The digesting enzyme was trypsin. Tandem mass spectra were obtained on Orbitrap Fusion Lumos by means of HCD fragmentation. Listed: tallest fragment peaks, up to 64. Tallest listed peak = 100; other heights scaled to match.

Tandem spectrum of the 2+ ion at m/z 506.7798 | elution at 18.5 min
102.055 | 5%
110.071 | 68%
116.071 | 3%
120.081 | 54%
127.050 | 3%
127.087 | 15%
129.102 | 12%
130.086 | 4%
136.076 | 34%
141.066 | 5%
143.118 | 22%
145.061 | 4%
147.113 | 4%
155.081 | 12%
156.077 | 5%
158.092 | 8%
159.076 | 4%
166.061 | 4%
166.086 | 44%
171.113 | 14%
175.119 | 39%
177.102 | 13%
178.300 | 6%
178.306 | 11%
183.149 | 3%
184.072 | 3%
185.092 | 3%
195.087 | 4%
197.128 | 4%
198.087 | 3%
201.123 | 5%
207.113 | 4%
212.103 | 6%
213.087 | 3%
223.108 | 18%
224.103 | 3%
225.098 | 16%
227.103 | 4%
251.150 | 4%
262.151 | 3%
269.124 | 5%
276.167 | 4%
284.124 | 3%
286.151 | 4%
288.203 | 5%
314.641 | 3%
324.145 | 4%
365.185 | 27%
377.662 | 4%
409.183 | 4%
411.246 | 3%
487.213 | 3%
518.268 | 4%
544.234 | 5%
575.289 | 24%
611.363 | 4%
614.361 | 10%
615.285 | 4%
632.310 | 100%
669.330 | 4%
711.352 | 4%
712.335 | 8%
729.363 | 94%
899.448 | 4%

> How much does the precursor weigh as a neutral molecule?
The value is 1011.545 Da, the product of (m/z − 1.00728) and 2.

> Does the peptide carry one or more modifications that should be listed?
Modifications to report: none.

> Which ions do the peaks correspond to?
| m/z | ion |
|---|---|
| 175.119 | y1 |
| 518.268 | y5 |
| 575.289 | y6 |
| 632.310 | y7 |
| 729.363 | y8 |
| 365.185 | y8++ |
| 171.113 | b2 |
| 158.092 | y1-NH3 |
| 286.151 | y2-NH3 |
| 615.285 | y7-NH3 |
| 711.352 | y8-H2O |
| 712.335 | y8-NH3 |
| 143.118 | a2 |
| 127.087 | PG-CO internal |
| 141.066 | GT-H2O internal |
| 155.081 | PG internal |
| 159.076 | GT internal |
| 212.103 | PGG internal |
| 269.124 | PGGG internal |

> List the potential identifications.
GLLPGGGGTQR
Estimated probability: 99%

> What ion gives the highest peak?
Peak m/z 632.310 -> y7: the last 7 residues (GGGGTQR), charge 1+.

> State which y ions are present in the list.
y1, y5, y6, y7 and y8.

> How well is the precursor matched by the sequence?
The error is -1.1 ppm relative to the theoretical m/z of 506.7803.

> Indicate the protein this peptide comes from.
Trifunctional enzyme subunit alpha, mitochondrial (O3P69_019337, A0AAW0SVH0), residues 173 to 183.